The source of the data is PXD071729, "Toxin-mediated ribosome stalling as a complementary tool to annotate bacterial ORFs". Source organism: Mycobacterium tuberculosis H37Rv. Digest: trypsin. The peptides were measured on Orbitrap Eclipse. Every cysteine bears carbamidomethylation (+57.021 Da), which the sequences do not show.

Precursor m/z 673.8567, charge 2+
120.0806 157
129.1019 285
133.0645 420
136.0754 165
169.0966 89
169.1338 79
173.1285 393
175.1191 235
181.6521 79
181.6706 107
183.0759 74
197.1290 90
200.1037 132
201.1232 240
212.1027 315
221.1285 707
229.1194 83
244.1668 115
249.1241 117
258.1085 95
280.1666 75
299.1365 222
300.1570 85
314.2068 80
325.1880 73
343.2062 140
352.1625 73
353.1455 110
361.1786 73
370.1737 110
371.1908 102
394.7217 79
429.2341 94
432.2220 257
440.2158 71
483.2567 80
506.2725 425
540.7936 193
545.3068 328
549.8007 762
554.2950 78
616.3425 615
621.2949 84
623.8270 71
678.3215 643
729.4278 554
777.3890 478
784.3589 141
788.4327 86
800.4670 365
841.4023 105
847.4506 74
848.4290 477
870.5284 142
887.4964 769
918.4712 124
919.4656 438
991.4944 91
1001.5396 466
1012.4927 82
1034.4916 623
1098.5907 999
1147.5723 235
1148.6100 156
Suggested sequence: TFPNSALAIAGER, almost certain, 99%
Mods: none | Molecular formula: C59H95N17O19 | Explained intensity: 49% | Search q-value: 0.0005 | Species: Mycobacterium tuberculosis | Residues the ladder does not order: T1-F2, A10-E12
Peak annotations: 1098.59 [y11+], 887.50 [y9+], 549.80 [y11++], 221.13 [a2+], 616.34 [y6+], 729.43 [y7+], 1001.54 [y10+], 800.47 [y8+], 545.31 [y5+], 212.10 [int(PN)], 432.22 [y4+], 175.12 [y1+], 299.14 [int(PNS)], 540.79 [y11-H2O++], 120.08 [immonium F], 249.12 [b2+], 370.17 [int(PNSA)], 371.19 [int(IAGE)], 258.11 [int(AGE)], 483.26 [int(PNSAL)], 554.30 [int(PNSALA)]